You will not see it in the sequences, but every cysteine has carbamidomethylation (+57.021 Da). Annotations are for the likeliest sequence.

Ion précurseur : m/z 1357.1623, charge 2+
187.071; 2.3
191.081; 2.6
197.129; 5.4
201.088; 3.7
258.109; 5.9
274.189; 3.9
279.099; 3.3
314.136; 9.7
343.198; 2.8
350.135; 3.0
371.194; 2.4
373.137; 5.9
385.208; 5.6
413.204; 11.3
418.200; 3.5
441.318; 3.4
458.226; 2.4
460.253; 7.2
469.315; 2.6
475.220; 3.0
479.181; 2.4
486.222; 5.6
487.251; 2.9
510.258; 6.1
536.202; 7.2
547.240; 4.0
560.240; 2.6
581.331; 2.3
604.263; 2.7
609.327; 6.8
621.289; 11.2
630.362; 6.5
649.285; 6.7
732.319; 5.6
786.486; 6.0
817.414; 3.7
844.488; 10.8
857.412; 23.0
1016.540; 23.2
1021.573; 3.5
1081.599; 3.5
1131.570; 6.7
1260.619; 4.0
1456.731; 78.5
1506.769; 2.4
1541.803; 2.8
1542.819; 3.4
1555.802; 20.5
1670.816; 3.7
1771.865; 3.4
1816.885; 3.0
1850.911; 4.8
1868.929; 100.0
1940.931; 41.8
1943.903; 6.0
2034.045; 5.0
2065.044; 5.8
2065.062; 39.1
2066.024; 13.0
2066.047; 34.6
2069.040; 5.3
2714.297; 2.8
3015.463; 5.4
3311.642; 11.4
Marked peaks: y2+ +VR at 274.19 | y4+ +GE at 460.25 | y6+ +AV at 630.36 | y8+ +TI at 844.49 | y10+ +GD at 1016.54 | y11+ +D at 1131.57 | y12+ +E at 1260.62 | y14+ +PV at 1456.73 | y15+ +V at 1555.80 | y16+ +D at 1670.82 | y17+ +T at 1771.87 | y18+ +P at 1868.93 | y20+ +PV at 2065.04 | b2+ +YD at 279.10 | b3+ +A at 350.14 | b4+ +E at 479.18 | b5+ +G at 536.20 | b6+ +I at 649.29 | y18-H2O+ at 1850.91 | a6+ at 621.29 | internal DA at 187.07 | internal PV at 197.13 | internal AE at 201.09 | internal AEG at 258.11 | internal PTD at 314.14 | internal AEGI at 371.19 | internal DAEG at 373.14 | internal VGEV at 385.21 | internal VPTD at 413.20 | internal PVPTD at 510.26 | internal PVPTDV at 609.33
Candidate: YDAEGIPVPTDVPVEDGDTIAVGEVR
Conf.: 99%
Formula: C118H185N29O44; Monoisotopic mass: 2712.3130 Da; Explained intensity: 59%; Cleavages seen: 17 of 25; Species: Streptomyces rimosus; Observed mass: 2712.310 Da; Order not shown by the fragments: Y1-D2, P7-V8, P13-V14, G17-D18, T19-I20, A21-V22, G23-E24, V25-R26

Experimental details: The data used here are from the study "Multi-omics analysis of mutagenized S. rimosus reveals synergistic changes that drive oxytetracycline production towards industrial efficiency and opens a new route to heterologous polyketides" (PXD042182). Source species: Streptomyces rimosus subsp. rimosus. The sample: material: cells. The proteins underwent trypsin digestion. Spectra were acquired on Q Exactive HF. These are deconvoluted peaks, so an ion of higher charge, the precursor included, can appear at its 1+ m/z.